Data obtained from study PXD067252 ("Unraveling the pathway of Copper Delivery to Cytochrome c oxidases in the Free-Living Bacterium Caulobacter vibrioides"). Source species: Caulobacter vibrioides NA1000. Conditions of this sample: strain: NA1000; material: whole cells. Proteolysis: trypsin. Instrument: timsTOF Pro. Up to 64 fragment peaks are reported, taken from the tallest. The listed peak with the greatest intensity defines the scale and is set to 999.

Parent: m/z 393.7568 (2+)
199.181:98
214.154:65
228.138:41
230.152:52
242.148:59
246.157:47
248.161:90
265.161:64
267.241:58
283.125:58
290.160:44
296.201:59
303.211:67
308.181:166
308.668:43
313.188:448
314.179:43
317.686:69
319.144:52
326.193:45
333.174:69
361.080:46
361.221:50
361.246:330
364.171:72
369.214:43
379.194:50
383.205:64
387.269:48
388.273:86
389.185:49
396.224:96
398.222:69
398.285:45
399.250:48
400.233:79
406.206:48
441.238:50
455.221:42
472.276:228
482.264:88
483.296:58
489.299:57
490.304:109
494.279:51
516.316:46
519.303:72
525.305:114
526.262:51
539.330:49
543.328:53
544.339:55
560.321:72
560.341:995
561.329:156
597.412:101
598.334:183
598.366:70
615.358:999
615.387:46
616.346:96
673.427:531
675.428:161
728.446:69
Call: LIAQITK
Confidence: confident
Competing matches: -
Modified residues: none | Formula: C36H67N9O10 | Share of listed intensity explained: 37% | Bonds covered: 5 of 6 | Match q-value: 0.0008 | Protein match: Xaa-pro dipeptidyl-peptidase (CCNA_02237, A0A0H3CBJ5) | Residues: 368-374 | Neutral mass: 785.499 Da | Order not shown by the fragments: T6-K7
Peak assignments: 199.181 a2, 230.152 y2-H2O, 248.161 y2, 313.188 internal IAQ, 361.246 y3, 472.276 y4-NH3, 489.299 y4, 560.341 y5, 673.427 y6